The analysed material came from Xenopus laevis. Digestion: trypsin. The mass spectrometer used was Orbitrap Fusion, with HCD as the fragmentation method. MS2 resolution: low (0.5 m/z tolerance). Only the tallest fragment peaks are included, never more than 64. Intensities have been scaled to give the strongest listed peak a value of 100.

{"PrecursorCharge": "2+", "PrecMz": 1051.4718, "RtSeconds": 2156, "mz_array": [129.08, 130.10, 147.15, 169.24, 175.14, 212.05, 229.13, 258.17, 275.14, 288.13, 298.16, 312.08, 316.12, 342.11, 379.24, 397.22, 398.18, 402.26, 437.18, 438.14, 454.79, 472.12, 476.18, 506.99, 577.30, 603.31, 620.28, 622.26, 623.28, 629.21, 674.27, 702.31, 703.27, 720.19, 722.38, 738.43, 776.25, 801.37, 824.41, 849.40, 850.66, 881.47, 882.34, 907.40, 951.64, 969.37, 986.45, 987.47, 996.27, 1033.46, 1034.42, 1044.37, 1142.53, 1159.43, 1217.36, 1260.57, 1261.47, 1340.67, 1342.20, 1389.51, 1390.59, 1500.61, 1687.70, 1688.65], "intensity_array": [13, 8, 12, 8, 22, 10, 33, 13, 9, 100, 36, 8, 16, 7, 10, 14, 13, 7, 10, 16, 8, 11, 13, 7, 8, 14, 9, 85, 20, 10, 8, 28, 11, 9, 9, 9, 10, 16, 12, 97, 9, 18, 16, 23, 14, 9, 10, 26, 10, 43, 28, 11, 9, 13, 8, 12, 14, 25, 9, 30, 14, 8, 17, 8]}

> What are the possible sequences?
NNSVGLQETYDGSDPSYQK (prob. 99%)

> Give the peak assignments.
129.08 = y1-H2O; 147.15 = y1; 212.05 = b2-NH3; 229.13 = b2; 258.17 = y2-NH3; 275.14 = y2; 288.13 = a3; 298.16 = b3-H2O; 316.12 = b3; 397.22 = b4-H2O; 438.14 = y3; 472.12 = b5; 622.26 = y5; 623.28 = y5 M+1; 720.19 = y6-NH3; 824.41 = y7 or b8-H2O; 881.47 = y8; 996.27 = y9; 1159.43 = y10; 1260.57 = y11; 1261.47 = b12-NH3; 1389.51 = y12; 1390.59 = y12 M+1; 1500.61 = y13-NH3; 1687.70 = y15; 1688.65 = y15 M+1

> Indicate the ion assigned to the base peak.
mz=288.13; ion=a3; description=the first 3 residues (NNS), charge 1+, minus CO

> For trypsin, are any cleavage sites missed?
No missed sites.

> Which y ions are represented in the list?
y1, y2, y3, y5, y8, y9, y10, y11, y12 and y15.

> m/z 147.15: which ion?
m/z 147.15, ion y1, the last residue (K), charge 1+.